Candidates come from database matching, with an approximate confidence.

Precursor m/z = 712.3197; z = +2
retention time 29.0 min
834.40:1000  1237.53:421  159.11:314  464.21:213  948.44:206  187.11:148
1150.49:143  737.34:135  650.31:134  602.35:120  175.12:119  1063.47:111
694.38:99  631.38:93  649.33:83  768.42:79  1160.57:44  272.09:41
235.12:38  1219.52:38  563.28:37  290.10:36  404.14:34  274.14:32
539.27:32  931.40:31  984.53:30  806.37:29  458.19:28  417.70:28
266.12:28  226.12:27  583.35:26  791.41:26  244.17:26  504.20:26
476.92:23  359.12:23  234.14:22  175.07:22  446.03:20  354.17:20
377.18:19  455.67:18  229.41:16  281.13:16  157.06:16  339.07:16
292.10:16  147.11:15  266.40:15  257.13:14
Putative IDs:
- SVSSDNPSSVSSDR (99%)
Mods: none
Chemical formula: C54H90N18O27
Monoisotopic mass: 1422.6223 Da
Precursor error: +1.8 ppm
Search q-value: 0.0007
Observed mass: 1422.625 Da
Cleavage: one end was not made by the enzyme
Residues whose order the peaks leave open: S1-V2, S12-D13
Peak labels: y8 834.40, y12 1237.53, a2 159.11, y4 464.21, y9 948.44, b2 187.11, y11 1150.49, y7 737.34, y6 650.31, y1 175.12, y10 1063.47, int. SSD-H2O 272.09, y12-H2O 1219.52, y5 563.28, int. SSD 290.10, int. SSDN 404.14, b3 274.14, y9-NH3 931.40, b5-H2O 458.19, y8²⁺ 417.70, int. SS 175.07, y3 377.18, int. SS-H2O 157.06

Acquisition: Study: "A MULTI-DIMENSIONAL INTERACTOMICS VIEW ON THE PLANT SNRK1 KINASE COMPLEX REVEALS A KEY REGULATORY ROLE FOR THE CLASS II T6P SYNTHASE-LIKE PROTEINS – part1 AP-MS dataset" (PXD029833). The biological material was derived from Arabidopsis thaliana. Proteins were cut into peptides with trypsin.